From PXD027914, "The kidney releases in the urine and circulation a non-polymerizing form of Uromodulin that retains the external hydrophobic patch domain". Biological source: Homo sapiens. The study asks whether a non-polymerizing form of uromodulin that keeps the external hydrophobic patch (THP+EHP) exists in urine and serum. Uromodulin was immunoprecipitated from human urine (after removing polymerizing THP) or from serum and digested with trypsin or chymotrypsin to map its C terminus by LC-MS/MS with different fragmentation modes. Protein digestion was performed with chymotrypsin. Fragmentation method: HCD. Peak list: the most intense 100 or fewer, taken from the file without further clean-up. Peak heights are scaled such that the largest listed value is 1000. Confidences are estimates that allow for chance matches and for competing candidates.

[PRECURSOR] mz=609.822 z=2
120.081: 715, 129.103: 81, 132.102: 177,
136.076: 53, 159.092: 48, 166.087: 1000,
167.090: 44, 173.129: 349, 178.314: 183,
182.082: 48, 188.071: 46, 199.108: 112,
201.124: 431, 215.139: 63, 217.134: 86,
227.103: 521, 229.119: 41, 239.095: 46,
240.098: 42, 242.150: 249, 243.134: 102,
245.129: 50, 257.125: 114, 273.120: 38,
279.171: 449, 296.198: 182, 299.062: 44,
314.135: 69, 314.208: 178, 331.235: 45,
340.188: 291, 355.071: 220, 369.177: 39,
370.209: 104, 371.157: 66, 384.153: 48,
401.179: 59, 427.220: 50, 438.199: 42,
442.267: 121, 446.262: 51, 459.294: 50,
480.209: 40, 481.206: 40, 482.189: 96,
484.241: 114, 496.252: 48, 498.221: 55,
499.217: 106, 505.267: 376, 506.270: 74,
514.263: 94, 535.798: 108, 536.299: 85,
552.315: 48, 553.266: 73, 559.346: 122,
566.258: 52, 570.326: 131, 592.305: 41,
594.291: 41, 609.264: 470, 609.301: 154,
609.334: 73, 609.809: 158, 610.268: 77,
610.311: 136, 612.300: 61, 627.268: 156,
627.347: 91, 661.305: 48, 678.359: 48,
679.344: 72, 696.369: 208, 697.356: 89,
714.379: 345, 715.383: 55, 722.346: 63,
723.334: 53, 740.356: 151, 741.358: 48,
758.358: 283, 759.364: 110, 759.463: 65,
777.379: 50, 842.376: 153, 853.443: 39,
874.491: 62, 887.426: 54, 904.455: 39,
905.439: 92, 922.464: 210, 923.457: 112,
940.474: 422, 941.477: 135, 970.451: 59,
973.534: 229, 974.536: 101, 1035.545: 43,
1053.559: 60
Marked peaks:
* 166.09 = y1
* 279.17 = y2
* 505.27 = y4
* 592.31 = y5
* 777.38 = y7
* 905.44 = y8
* 201.12 = b2
* 314.21 = b3
* 442.27 = b4
* 570.33 = b5
* 627.35 = b6
* 714.38 = b7
* 940.47 = b9
* 1053.56 = b10
* 887.43 = y8-H2O
* 296.20 = b3-H2O
* 552.32 = b5-H2O
* 696.37 = b7-H2O
* 697.36 = b7-NH3
* 922.46 = b9-H2O
* 1035.55 = b10-H2O
* 173.13 = a2
* 199.11 = int(PE-CO)
* 215.14 = int(EL-CO)
* 227.10 = int(PE)
* 242.15 = int(LQ)
* 243.13 = int(EL)
* 257.13 = int(QQ)
* 273.12 = int(QGS)
* 314.14 = int(SPE)
* 340.19 = int(PEL)
* 370.21 = int(LQQ)
* 371.16 = int(GSPE)
* 401.18 = int(QQGS)
* 427.22 = int(SPEL)
* 120.08 = immonium F
* 167.09 = y1 M+1
* 506.27 = y4 M+1
* 715.38 = b7 M+1
* 941.48 = b9 M+1
Possible identities:
1. SILQQGSPELF | 99%
Theoretical neutral mass: 1217.6292 Da
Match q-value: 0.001
Protein: Cadherin-15 (CDH15, P55291)
Protein positions: 192-202
Neutral mass: 1217.629 Da